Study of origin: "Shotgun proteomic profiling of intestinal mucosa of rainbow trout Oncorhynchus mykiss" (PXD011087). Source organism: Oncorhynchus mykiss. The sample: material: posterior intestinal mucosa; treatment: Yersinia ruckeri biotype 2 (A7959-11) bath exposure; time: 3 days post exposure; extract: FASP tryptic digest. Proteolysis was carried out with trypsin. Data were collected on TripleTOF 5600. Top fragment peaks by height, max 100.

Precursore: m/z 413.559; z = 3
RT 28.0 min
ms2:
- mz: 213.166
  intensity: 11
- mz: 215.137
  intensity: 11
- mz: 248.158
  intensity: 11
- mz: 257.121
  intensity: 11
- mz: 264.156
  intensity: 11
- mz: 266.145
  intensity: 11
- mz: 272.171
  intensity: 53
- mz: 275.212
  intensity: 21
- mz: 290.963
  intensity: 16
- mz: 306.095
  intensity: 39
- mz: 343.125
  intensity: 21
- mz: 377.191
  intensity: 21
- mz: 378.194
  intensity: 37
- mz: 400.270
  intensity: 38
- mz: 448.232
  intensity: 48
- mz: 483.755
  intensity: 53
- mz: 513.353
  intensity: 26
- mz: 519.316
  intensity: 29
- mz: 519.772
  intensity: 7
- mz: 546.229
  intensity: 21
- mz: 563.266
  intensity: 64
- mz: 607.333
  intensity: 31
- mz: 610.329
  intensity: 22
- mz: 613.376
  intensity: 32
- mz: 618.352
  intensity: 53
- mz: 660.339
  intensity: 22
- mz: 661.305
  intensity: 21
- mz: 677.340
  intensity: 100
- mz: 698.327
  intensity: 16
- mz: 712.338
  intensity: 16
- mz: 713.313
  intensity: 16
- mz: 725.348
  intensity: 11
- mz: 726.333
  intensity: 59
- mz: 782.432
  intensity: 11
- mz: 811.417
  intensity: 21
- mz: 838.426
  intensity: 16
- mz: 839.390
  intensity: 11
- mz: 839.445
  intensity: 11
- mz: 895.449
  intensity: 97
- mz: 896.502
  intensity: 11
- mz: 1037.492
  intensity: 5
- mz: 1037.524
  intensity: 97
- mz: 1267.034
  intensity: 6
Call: QRYDYLKPR
ID confidence: 0.98
Share of listed intensity explained: 29%
Cleavages seen: 5 of 8
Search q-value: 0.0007
Residues the ladder does not order: Q1-Y3, P8-R9
Fragment annotation:
y2	272.171
y3	400.270
y4	513.353
b3	448.232
b4	563.266
b5	726.333
b6	839.390
b4-NH3	546.229
a5	698.327
a6	811.417